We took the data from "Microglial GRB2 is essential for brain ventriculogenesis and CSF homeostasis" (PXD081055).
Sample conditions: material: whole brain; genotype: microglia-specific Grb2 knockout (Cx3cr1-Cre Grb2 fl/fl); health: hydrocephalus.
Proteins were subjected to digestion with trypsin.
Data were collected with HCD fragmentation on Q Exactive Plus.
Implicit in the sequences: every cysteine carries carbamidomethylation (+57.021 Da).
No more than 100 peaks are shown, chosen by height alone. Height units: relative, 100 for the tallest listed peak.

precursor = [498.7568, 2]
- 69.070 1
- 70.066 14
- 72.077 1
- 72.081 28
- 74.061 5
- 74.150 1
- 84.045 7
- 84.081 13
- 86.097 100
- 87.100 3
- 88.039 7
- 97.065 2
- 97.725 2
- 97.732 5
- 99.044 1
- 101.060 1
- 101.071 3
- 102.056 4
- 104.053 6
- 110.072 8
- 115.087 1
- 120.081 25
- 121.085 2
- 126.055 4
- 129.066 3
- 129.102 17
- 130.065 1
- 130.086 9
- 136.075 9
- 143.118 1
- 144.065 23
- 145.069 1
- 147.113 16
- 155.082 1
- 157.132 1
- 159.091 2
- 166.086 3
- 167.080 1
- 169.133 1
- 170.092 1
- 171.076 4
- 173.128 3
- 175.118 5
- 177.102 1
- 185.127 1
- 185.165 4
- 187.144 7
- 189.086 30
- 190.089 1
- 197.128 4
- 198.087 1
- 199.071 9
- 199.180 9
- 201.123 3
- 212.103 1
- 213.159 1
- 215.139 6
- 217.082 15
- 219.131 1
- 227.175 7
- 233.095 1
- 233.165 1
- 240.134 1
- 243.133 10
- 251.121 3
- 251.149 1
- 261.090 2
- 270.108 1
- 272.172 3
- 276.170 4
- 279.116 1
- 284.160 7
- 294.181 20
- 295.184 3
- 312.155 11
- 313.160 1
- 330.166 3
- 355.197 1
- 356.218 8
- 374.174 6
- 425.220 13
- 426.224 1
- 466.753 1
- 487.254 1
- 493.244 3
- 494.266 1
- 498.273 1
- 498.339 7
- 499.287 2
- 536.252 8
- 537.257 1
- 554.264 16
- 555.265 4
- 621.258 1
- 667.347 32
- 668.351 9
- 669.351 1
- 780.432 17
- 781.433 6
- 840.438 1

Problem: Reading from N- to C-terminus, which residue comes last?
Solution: Lysine, i.e. K.

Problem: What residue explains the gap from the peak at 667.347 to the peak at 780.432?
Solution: The separation is 113.085, consistent with leucine or isoleucine (L/I) at residue mass 113.084.

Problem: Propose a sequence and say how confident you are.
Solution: DTLLEMFK
Estimated confidence: 0.99

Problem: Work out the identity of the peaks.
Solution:
86.097,immonium L/I
667.347,y5
189.086,a2
120.081,immonium F
294.181,y2
780.432,y6
129.102,y1-H2O
147.113,y1
554.264,y4
217.082,b2
425.220,y3
84.081,immonium K-NH3
312.155,b3-H2O
243.133,int(LE)
668.351,y5 isotope
199.071,b2-H2O
199.180,int(LL-CO)
130.086,y1-NH3
356.218,int(LLE)
536.252,y4-H2O
187.144,int(TL-CO)
88.039,a1
227.175,int(LL)
84.045,immonium E-H2O
374.174,int(LEM)
104.053,immonium M
781.433,y6 isotope
215.139,int(TL)
74.061,immonium T
102.056,immonium E
276.170,y2-H2O
197.128,int(TL-H2O)
555.265,y4 isotope
87.100,immonium L/I isotope
330.166,b3
295.184,y2 isotope
251.121,int(MF-CO)
261.090,int(EM)
121.085,immonium F isotope
190.089,a2 isotope
669.351,y5 2nd isotope
279.116,int(MF)
313.160,b3-H2O isotope
537.257,y4-H2O isotope
487.254,int(LLEM)
233.095,int(EM-CO)
426.224,y3 isotope

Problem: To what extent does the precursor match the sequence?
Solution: m/z (calc) = 498.7572; error = -0.7 ppm.

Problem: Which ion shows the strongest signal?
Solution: The peak at m/z 86.097 is the ion immonium L/I, which here means the immonium ion of leucine or isoleucine.

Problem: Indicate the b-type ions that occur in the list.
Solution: b2 and b3.